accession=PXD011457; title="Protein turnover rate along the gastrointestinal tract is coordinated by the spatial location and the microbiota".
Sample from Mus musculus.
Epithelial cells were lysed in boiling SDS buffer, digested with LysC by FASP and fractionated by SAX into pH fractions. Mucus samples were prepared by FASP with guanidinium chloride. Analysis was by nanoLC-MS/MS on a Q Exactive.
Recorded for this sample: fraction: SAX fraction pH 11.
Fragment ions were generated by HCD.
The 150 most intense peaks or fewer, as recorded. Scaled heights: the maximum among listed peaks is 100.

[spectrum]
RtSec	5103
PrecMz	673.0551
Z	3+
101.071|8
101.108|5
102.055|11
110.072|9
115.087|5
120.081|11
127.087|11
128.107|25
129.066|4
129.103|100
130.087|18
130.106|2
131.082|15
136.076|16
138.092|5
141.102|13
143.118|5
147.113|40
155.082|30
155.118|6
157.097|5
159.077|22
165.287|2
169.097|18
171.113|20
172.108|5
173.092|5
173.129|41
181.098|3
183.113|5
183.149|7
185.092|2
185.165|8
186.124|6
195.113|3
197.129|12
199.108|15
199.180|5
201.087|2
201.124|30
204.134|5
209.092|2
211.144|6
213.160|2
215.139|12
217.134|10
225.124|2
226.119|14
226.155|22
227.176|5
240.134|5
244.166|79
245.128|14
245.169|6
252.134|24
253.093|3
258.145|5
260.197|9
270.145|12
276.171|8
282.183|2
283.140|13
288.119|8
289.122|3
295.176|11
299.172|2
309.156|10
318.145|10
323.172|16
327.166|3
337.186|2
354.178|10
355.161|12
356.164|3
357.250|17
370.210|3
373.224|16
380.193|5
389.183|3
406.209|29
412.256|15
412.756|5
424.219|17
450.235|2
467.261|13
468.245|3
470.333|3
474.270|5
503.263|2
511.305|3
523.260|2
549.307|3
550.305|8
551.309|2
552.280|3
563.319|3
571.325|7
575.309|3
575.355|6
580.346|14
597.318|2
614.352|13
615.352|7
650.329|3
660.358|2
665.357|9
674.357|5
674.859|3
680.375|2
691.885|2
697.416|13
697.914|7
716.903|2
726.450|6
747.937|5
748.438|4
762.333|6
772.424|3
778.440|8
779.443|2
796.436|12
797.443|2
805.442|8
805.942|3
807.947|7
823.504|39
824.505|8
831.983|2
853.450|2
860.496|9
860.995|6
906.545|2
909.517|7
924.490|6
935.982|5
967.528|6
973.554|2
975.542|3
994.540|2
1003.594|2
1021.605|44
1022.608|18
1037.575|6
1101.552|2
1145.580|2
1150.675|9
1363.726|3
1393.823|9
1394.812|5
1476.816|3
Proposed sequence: VTPGPATPFKPTPGQAILPK
Conf.: 99%
Formula: C95H153N23O25
Share of listed intensity explained: 53%
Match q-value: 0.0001
Measured neutral mass: 2016.143 Da
Residues whose order the peaks leave open: V1-T2, P5-A6, P8-F9, P11-T12, G14-A16
Assigned peaks: 101.07 (Q immonium), 101.11 (K immonium), 120.08 (F immonium), 129.10 (y1-H2O), 130.09 (y1-NH3), 130.11 (y1-H2O isotope), 147.11 (y1), 173.13 (a2), 183.11 (b2-H2O), 201.12 (b2), 226.12 (internal GPA), 226.16 (y2-H2O), 244.17 (y2), 245.17 (y2 isotope), 252.13 (internal PGP), 270.15 (internal PAT), 283.14 (internal PGQ), 323.17 (internal PGPA), 327.17 (internal GPAT), 337.19 (b4-H2O), 354.18 (internal PGQA), 357.25 (y3), 370.21 (internal GQAI), 373.22 (internal PFK), 412.26 (y8^2+), 412.76 (y8^2+ isotope), 424.22 (internal PGPAT), 467.26 (internal PGQAI), 470.33 (y4), 474.27 (internal TPFK), 511.31 (y10^2+), 552.28 (internal PTPGQA), 571.33 (internal PFKPT), 575.36 (y11^2+), 580.35 (internal PGQAIL), 697.42 (y13^2+), 697.91 (y13^2+ isotope), 726.45 (y7), 747.94 (y14^2+), 748.44 (y14^2+ isotope), 823.50 (y8), 824.51 (y8 isotope), 831.98 (y16^2+), 860.50 (y17^2+), 861.00 (y17^2+ isotope), 906.55 (y9-H2O), 1003.59 (y10-H2O), 1021.61 (y10), 1022.61 (y10 isotope), 1393.82 (y13)